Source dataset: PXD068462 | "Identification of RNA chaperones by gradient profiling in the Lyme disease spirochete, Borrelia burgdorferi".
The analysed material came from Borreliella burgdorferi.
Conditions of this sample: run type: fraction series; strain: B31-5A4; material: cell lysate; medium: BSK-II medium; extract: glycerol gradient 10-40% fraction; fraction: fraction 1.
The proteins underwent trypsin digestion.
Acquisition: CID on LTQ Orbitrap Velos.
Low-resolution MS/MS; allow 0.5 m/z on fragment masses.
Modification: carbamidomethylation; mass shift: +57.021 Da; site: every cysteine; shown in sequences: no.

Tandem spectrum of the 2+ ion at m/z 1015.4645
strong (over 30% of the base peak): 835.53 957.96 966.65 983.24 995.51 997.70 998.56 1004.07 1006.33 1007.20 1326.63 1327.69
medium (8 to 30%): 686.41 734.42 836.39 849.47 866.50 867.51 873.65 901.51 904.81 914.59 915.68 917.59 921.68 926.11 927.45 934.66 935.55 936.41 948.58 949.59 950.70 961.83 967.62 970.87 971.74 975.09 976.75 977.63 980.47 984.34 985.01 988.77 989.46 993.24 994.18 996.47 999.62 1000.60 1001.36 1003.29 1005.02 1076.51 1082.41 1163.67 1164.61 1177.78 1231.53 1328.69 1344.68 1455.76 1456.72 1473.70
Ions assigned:
- b7-H2O, 686.41
- y7, 734.42
- y8, 835.53
- y8 iso1, 836.39
- b8-H2O, 849.47
- b8, 867.51
- y17^2, 914.59
- y9, 948.58
- p-H2O^2, 1006.33
- y10, 1076.51
- b10, 1082.41
- y11, 1163.67
- y12, 1326.63
- y12 iso1, 1327.69
- y13, 1455.76
- y13 iso1, 1456.72
Proposed peptide: SN(deam)GTTLEYSQITN(deam)ADNATK
Est. probability: 0.50
Also possible: SN(deam)GTTLEYSQITNADN(deam)ATK, 0.45
Taxon: Borreliella burgdorferi; Observed mass: 2028.914 Da